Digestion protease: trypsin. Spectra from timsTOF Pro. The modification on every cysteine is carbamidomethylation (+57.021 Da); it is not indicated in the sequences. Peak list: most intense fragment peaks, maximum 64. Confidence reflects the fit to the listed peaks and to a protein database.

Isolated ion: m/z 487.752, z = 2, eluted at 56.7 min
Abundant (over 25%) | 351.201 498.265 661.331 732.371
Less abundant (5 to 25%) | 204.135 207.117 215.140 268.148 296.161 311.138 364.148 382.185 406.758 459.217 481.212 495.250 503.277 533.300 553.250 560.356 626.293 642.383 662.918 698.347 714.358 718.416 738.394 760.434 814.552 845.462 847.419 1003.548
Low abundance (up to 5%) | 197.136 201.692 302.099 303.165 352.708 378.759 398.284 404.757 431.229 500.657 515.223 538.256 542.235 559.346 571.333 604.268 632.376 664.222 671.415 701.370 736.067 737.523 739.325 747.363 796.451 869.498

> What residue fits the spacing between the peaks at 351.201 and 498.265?
Difference 147.064, in line with phenylalanine (F) (residue mass 147.068).

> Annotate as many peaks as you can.
204.14: y2 +GK | 351.20: y3 +F | 498.27: y4 +F | 661.33: y5 +Y | 732.37: y6 +A | 845.46: y7 +I | 296.16: b3-18 | 459.22: b4-18 | 215.14: a2 | 311.14: YF internal

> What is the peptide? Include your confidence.
  EIAYFFGK	99%

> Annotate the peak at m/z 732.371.
m/z 732.371 is y6: the last 6 residues (AYFFGK), charge 1+.

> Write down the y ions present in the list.
y2, y3, y4, y5, y6 and y7.

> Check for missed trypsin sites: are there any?
None present.